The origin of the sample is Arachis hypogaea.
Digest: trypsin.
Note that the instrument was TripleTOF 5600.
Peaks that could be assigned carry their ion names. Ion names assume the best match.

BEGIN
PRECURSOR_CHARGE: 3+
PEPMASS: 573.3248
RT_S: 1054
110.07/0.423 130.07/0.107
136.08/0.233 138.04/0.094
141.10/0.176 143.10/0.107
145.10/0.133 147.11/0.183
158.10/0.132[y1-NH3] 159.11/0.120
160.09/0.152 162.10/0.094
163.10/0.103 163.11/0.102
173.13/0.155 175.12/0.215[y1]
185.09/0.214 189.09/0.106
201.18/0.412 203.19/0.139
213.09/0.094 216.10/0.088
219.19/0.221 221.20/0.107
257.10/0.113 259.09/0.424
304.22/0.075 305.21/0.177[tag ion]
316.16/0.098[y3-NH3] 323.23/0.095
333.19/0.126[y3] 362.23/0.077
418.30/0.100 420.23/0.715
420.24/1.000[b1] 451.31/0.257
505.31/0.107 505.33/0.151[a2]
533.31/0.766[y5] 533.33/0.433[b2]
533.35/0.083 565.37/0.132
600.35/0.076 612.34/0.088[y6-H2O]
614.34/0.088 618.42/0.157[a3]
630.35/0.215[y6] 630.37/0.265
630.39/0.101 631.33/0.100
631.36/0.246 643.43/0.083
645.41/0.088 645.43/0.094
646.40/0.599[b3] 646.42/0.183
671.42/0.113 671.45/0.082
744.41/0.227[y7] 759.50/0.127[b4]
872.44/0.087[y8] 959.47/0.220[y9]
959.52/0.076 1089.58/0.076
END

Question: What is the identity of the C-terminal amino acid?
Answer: Arginine [R].

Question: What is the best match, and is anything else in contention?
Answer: [iTRAQ8plex]-DIIISQNPSISAR 0.99